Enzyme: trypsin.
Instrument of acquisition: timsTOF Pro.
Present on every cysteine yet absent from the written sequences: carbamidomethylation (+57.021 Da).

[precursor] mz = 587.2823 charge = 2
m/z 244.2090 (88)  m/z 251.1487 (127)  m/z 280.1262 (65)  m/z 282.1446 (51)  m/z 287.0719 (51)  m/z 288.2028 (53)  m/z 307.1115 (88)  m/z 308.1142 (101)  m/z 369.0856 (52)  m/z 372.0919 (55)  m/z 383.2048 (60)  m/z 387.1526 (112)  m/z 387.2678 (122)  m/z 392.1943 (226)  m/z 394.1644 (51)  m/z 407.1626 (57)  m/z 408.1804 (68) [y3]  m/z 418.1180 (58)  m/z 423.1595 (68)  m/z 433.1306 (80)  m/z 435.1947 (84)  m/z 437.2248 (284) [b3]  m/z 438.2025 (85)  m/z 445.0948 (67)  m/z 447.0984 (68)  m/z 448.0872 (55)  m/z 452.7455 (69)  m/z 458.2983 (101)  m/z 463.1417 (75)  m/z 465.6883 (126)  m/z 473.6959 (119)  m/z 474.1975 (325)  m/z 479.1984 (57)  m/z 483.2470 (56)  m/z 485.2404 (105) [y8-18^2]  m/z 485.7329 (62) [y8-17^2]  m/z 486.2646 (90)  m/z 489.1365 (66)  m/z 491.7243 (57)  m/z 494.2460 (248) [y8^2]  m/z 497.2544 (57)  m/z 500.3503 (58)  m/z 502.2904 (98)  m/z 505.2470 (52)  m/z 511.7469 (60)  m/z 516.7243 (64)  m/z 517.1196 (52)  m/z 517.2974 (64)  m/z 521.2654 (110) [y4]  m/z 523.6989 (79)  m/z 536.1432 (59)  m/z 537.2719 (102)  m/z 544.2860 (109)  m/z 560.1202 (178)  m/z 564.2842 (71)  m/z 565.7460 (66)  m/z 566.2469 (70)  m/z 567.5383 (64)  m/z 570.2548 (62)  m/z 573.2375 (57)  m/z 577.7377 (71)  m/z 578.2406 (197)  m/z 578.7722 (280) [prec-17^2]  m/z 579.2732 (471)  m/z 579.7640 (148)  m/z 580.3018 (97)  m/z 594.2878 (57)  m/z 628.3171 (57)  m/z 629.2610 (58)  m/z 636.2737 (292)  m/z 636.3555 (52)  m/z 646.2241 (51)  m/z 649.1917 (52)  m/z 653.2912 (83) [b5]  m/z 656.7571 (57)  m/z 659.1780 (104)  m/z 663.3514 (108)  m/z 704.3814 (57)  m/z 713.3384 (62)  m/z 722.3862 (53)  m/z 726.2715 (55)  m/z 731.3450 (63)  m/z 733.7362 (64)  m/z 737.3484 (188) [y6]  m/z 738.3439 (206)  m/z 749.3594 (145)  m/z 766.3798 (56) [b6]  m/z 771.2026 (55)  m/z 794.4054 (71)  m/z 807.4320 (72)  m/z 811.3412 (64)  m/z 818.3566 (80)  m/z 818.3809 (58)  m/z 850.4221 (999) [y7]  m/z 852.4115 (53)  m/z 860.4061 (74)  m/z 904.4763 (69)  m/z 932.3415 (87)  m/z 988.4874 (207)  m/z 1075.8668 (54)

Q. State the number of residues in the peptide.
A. The peptide has 9 residues.

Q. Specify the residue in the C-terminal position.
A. It is lysine (K).

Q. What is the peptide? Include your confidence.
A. WHLTDLCTK
Reliability: very strong

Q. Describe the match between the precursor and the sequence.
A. Calculated m/z 587.2897 implies an error of -12.6 ppm.

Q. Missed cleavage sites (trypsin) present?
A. It has none.